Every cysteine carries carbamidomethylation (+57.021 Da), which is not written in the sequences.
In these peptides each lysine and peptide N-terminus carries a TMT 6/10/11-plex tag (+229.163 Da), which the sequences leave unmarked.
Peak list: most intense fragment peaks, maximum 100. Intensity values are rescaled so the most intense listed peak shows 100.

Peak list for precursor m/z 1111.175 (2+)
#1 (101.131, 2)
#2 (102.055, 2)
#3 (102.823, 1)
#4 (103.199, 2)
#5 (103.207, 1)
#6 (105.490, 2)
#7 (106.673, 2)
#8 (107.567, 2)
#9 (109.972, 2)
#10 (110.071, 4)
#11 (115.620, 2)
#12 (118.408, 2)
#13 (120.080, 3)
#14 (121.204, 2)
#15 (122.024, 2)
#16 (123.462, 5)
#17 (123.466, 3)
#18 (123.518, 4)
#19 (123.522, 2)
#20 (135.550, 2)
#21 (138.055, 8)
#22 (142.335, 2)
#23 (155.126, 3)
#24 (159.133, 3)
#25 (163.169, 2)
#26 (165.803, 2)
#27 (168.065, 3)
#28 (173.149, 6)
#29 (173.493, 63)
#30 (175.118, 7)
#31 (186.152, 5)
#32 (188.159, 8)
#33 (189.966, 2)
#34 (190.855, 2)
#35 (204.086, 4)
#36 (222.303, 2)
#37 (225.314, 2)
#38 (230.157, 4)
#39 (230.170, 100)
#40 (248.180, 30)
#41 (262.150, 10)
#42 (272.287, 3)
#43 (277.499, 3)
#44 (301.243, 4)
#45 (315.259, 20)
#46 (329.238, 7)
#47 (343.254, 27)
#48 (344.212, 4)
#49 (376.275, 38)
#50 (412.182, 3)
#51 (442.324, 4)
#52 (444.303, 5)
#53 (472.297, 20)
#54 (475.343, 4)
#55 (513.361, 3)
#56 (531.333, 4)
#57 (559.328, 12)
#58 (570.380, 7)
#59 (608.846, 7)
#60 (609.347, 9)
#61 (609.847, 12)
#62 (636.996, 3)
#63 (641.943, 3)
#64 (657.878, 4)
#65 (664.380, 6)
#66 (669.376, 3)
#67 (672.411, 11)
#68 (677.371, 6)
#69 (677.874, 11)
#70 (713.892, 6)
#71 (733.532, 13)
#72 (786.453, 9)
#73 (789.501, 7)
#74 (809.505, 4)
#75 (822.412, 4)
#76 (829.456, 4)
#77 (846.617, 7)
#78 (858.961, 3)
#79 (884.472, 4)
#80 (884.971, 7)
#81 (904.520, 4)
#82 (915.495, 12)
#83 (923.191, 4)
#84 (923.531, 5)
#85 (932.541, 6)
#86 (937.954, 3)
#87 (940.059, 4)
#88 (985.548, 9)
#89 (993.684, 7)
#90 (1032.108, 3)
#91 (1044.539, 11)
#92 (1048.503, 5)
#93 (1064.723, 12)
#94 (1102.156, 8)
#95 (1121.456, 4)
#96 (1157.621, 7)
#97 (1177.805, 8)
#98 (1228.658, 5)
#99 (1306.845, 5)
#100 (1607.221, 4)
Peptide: IESLNEEIAFLKK
Certainty: medium, 65%
Alternative assignments: IESLNEELAFLKK, very low, 30%
These differ only by I and L, which have the same mass.
Precursor neutral mass: 2220.335 Da
Peaks accounted for (best match):
376.28  y(1)
733.53  y(2)
846.62  y(3)
993.68  y(4)
1064.72  y(5)
1177.81  y(6)
1306.85  y(7)
343.25  b(1)
472.30  b(2)
559.33  b(3)
672.41  b(4)
786.45  b(5)
915.50  b(6)
1044.54  b(7)
1157.62  b(8)
1228.66  b(9)
923.53  b(12)++
315.26  a(1)
444.30  a(2)
531.33  a(3)
1102.16  parent-H2O++
102.06  imm. E
120.08  imm. F
230.17  intact tag

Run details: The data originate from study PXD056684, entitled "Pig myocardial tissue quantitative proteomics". Taxonomy: Sus scrofa domesticus. The sample: strain: Large White; material: myocardial tissue. Digestion enzyme: trypsin. Fragmentation was carried out by HCD, with Orbitrap Fusion as the instrument.